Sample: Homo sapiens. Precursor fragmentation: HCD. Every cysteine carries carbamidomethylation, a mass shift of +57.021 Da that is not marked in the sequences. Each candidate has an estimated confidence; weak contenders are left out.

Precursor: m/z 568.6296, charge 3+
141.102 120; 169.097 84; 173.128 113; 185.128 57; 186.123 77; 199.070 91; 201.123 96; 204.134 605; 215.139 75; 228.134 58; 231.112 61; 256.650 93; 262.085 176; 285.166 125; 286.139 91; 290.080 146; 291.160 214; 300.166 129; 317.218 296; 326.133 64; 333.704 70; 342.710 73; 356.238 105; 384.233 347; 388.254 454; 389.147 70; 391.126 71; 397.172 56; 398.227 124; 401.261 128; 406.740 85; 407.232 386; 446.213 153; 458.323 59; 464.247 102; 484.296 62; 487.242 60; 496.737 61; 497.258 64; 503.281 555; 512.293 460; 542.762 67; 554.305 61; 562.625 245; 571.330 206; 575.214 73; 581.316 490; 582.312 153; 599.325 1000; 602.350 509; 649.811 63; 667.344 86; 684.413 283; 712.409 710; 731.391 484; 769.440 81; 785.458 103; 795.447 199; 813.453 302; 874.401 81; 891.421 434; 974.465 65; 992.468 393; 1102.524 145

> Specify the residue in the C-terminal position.
The residue is glycine (G).

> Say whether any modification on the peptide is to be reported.
No, none.

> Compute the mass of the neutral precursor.
1702.867 Da, where the mass equals 3 times (m/z − 1.00728).

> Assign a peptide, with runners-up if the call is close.
RQVQSLTCEVDALKG (secure, 99%)

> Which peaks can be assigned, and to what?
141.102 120 ?; 169.097 84 ?; 173.128 113 internal SL-28; 185.128 57 internal AL; 186.123 77 y(2)-18; 199.070 91 ?; 201.123 96 internal SL; 204.134 605 y(2); 215.139 75 internal LT; 228.134 58 internal QV; 231.112 61 ?; 256.650 93 b(4)^2; 262.085 176 internal TC; 285.166 125 b(2); 286.139 91 internal VDA; 290.080 146 internal CE; 291.160 214 b(5)-18^2; 300.166 129 b(5)^2; 317.218 296 y(3); 326.133 64 ?; 333.704 70 ?; 342.710 73 ?; 356.238 105 a(3); 384.233 347 b(3); 388.254 454 y(4); 389.147 70 internal CEV; 391.126 71 internal TCE; 397.172 56 ?; 398.227 124 b(7)-18^2; 401.261 128 ?; 406.740 85 ?; 407.232 386 b(7)^2; 446.213 153 y(8)^2; 458.323 59 ?; 464.247 102 ?; 484.296 62 a(4); 487.242 60 b(8)^2; 496.737 61 y(9)^2; 497.258 64 ?; 503.281 555 y(5); 512.293 460 b(4); 542.762 67 b(9)-18^2; 554.305 61 ?; 562.625 245 prec-18^3; 571.330 206 a(5); 575.214 73 ?; 581.316 490 b(5)-18; 582.312 153 ?; 599.325 1000 b(5); 602.350 509 y(6); 649.811 63 b(11)-18^2; 667.344 86 ?; 684.413 283 a(6); 712.409 710 b(6); 731.391 484 y(7); 769.440 81 ?; 785.458 103 a(7); 795.447 199 b(7)-18; 813.453 302 b(7); 874.401 81 y(8)-17; 891.421 434 y(8); 974.465 65 y(9)-18; 992.468 393 y(9); 1102.524 145 b(9)

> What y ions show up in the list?
y2, y3, y4, y5, y6, y7, y8 and y9.

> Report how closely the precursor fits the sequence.
The calculated m/z equals 568.6297; accordingly, the error equals -0.1 ppm.

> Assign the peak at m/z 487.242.
m/z 487.242 is due to b(8)^2, that is, the first 8 residues (RQVQSLTC), charge 2+.

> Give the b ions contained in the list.
b2, b3, b4, b5, b6, b7, b8 and b9.